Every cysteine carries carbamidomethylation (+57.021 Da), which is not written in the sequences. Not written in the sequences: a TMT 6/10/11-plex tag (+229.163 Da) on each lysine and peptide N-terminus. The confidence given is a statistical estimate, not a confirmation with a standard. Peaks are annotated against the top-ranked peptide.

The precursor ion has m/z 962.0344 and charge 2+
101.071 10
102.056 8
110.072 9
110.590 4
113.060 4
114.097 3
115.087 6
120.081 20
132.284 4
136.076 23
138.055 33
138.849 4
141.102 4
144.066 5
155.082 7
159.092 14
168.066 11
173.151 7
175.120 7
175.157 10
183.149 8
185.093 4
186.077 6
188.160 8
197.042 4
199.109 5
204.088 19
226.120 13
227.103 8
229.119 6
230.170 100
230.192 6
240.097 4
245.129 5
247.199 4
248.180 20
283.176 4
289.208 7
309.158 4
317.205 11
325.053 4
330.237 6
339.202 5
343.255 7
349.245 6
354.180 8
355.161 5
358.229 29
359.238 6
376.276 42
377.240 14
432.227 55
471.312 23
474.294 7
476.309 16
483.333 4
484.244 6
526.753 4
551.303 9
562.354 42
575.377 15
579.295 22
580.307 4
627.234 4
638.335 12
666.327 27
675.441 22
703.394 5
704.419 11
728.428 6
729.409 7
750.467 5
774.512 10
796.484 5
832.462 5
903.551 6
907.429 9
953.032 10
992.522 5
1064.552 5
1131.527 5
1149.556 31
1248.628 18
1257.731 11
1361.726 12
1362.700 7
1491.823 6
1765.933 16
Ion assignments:
102.056: imm. E
120.081: imm. F
159.092: imm. W
230.170: cleaved tag
289.208: a(1)
317.205: b(1)
376.276: y(1)
432.227: b(2)
551.303: a(3)
562.354: y(2)
579.295: b(3)
638.335: a(4)
666.327: b(4)
675.441: y(3)
774.512: y(4)
903.551: y(5)
907.429: b(7)
953.032: precursor-H2O++
1149.556: b(9)
1248.628: b(10)
1257.731: y(9)
1361.726: b(11)
1491.823: y(11)
Candidates, best first:
  SDFSPSGLEVIWK | firm
Elemental formula: C84[13C]8H141N17[15N]2O25
Backbone bonds with an ion: 10 of 12
Neutral mass: 1922.054 Da
Termini: one end was not made by the enzyme
Order taken from the database: P5-G7

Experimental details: Organism(s): Equus caballus. Saliva collected by Salivette; acetone precipitation, DTT reduction, iodoacetamide alkylation, trypsin digestion, TMT 6-plex labelling with pooled internal standard; nano-LC (UltiMate 3000 RSLCnano) with Q Exactive Plus MS/MS. Conditions of this sample: material: saliva; mixed conditions: acute abdominal disease and healthy horses with pooled internal standard. Proteins were cut into peptides with trypsin. The data come from Q Exactive Plus.